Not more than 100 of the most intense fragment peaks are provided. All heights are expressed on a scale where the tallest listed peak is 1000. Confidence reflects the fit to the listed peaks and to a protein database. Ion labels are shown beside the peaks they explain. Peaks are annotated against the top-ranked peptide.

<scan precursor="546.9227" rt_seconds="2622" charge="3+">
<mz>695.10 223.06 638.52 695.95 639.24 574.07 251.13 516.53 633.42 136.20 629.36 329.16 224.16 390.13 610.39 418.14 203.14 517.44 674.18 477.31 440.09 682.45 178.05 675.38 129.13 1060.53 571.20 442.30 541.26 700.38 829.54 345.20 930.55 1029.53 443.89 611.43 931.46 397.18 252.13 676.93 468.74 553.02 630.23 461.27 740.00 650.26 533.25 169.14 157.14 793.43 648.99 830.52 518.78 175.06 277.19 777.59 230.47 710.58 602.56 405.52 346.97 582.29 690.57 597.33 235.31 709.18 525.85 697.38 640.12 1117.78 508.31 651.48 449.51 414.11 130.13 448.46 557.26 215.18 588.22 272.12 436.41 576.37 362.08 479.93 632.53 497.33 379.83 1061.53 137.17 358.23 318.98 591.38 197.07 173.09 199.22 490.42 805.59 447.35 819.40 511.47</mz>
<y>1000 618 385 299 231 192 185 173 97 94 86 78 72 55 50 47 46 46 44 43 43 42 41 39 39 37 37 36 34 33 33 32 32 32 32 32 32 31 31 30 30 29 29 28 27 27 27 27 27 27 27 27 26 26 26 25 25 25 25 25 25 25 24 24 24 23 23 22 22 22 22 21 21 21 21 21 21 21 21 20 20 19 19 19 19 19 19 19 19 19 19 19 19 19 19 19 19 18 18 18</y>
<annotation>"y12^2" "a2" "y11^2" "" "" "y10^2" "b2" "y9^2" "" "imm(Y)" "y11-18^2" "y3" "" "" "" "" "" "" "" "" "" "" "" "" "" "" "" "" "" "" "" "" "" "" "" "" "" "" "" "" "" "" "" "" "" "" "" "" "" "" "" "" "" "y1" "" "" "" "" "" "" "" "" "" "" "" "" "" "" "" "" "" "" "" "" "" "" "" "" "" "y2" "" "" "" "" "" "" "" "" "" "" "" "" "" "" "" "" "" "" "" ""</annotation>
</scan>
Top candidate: SYIEDC[Carbamidomethyl]LRGSEGPR (confident)
PTMs: carbamidomethylation on C6
Chemical formula: C67H107N21O25S
Species: Methylorubrum extorquens
Neutral mass: 1637.746 Da
Order not shown by the fragments: S1-Y2, C6-E11

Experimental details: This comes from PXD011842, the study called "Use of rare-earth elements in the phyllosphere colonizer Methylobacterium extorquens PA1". The sample originates from Methylorubrum extorquens PA1. Sample conditions: strain: PA1; material: bacterial cells. Protein digestion was performed with trypsin. The instrument in this experiment was Orbitrap Fusion; ions were fragmented by HCD. Expect fragment mass errors of up to 0.5 m/z.